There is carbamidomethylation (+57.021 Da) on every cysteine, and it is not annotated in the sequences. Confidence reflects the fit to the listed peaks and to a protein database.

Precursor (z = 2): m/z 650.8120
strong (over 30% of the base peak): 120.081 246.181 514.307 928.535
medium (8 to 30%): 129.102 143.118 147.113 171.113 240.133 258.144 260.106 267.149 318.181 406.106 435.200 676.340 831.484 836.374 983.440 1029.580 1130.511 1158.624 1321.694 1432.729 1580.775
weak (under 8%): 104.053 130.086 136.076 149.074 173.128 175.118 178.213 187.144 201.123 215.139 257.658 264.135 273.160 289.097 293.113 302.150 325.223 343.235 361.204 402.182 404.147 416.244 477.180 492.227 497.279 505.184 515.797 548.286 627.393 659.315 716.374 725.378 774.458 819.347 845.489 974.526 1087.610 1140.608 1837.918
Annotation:
- y1+ +K, 147.113
- y3+ +CQ, 435.200
- y4+ +I, 548.286
- y5+ +Q, 676.340
- y6+ +C, 836.374
- y7+ +F, 983.440
- y7++, 492.227
- y8+ +F, 1130.511
- b2+ +GL, 171.113
- b3+ +F, 318.181
- y1-H2O+, 129.102
- y1-NH3+, 130.086
- y2-NH3+, 258.144
- y5-NH3+, 659.315
- y6-NH3+, 819.347
- a2+, 143.118
- CQI internal, 402.182
- imm. F, 120.081
Assignment: GLFFCQICQK
Reliability: high
Modifications: only the fixed ones; Precursor error: -0.7 ppm; Bond coverage: 7 of 9; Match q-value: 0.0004; Residues whose order the peaks leave open: G1-L2, C8-Q9

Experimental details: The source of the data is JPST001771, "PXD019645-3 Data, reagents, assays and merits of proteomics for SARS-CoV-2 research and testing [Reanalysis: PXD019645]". Recorded for this sample: material: cells. Proteins were cut into peptides with trypsin. Recorded on Orbitrap Fusion Lumos.